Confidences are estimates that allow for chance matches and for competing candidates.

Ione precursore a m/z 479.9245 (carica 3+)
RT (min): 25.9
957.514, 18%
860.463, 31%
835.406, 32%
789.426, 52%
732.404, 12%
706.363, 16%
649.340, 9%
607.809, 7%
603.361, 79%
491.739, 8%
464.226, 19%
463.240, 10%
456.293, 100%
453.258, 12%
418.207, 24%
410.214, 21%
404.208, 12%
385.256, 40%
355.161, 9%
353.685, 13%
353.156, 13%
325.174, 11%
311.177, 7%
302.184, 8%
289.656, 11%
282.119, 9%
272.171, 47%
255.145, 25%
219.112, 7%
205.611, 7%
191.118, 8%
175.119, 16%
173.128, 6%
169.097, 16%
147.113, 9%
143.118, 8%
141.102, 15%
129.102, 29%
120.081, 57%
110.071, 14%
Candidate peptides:
* KGSHAPAGEFALPR (confident, 99%)
Modified residues: none
Formula: C64H100N20O18
Error: -0.5 ppm
Bonds covered: 10 of 13
Residues whose order the peaks leave open: K1-H4
Fragment matches: 110.071 -> immonium H, 120.081 -> immonium F, 169.097 -> b2-NH3, 175.119 -> y1, 191.118 -> int. FA-CO, 205.611 -> b4 2+, 219.112 -> int. FA, 255.145 -> b3-H2O, 272.171 -> y2, 282.119 -> int. GSH, 289.656 -> b6 2+, 302.184 -> y5 2+, 325.174 -> b7 2+, 353.156 -> int. GSHA, 353.685 -> b8 2+, 355.161 -> int. PAGE, 385.256 -> y3, 410.214 -> b4, 418.207 -> b9 2+, 456.293 -> y4, 463.240 -> b5-H2O, 464.226 -> b5-NH3, 491.739 -> b10 2+, 603.361 -> y5, 649.340 -> b7, 706.363 -> b8, 732.404 -> y6, 789.426 -> y7, 835.406 -> b9, 860.463 -> y8, 957.514 -> y9

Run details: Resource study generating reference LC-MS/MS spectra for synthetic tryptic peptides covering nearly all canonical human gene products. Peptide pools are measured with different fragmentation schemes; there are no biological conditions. Experimental condition: run type: standard. Peptides were fragmented with HCD. Source: synthetic peptides.